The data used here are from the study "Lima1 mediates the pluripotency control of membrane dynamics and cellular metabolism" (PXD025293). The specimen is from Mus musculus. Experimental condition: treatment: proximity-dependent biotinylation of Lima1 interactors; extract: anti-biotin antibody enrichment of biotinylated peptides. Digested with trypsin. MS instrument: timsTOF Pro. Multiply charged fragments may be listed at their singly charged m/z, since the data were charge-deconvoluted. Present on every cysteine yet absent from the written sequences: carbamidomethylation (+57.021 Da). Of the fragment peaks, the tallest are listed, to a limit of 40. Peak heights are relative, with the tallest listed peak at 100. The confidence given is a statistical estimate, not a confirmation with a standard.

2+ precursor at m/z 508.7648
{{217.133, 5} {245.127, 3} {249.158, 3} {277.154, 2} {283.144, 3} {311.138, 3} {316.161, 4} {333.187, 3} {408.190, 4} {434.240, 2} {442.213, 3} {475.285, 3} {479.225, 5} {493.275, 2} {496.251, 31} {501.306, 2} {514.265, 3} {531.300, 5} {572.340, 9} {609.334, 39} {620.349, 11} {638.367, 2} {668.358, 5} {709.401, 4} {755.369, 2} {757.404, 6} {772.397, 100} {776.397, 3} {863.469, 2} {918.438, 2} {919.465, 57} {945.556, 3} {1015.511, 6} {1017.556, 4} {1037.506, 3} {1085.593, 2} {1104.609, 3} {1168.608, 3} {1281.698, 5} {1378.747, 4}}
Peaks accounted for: y6 at 772.40, y7 at 919.47, y5 at 609.33, y4 at 496.25, y4-NH3 at 479.23, a2 at 217.13, b3 at 408.19, y3-NH3 at 316.16, b2 at 245.13, FY internal at 311.14, FY-CO internal at 283.14, YL-CO internal at 249.16, y3 at 333.19, y6-NH3 at 755.37, YL internal at 277.15
Possible peptides:
  PFYLYTGR | high
PTMs: none | Precursor error: +2.3 ppm | Share of listed intensity explained: 73% | Bonds covered: 5 of 7 | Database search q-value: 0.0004 | From protein: Tryptophan--tRNA ligase, cytoplasmic (Wars1, P32921) | Protein positions: 159-166 | Species: Mus musculus | Observed mass: 1015.515 Da